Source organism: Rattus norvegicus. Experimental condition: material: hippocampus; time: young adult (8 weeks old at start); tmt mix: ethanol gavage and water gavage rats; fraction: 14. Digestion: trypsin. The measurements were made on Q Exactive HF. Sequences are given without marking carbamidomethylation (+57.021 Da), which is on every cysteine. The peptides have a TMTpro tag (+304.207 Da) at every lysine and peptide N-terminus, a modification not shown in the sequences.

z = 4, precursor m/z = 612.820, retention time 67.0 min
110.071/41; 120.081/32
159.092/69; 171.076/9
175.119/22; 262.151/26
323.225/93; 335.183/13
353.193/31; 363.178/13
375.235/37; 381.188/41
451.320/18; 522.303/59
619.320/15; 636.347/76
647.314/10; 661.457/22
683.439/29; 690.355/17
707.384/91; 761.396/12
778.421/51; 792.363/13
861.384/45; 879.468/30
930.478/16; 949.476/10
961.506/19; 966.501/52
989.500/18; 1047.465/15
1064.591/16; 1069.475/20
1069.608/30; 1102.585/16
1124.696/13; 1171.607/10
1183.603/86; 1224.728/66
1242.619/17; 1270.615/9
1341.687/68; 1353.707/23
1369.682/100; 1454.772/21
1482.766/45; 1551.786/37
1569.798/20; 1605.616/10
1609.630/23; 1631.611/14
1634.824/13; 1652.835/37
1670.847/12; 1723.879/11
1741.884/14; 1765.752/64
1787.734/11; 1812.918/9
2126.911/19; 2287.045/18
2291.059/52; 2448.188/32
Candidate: VGSHPEGGASWLSTAANFLSR
Certainty: confident
PTMs: only the fixed ones; Formula: C102[13C]7H167N29[15N]2O33; Monoisotopic mass: 2447.2518 Da; Intensity explained: 56%; Source protein: Armadillo repeat-containing protein 1 (Armc1, A0A9K3Y717); Location: 258-278; Species: Rattus norvegicus; Precursor neutral mass: 2447.251 Da
Annotation: y1 at 175.12; y2 at 262.15; y3 at 375.24; y4 at 522.30; y5 at 636.35; y6 at 707.38; y7 at 778.42; y8 at 879.47; y9 at 966.50; b10 at 1183.60; b11 at 1369.68; b12 at 1482.77; b13 at 1569.80; b14 at 1670.85; b15 at 1741.88; b16 at 1812.92; y5-17 at 619.32; y6-17 at 690.36; y7-17 at 761.40; y9-17 at 949.48; b13-18 at 1551.79; b14-18 at 1652.84; b15-18 at 1723.88; a11 at 1341.69; a12 at 1454.77; immonium H at 110.07; immonium F at 120.08; immonium W at 159.09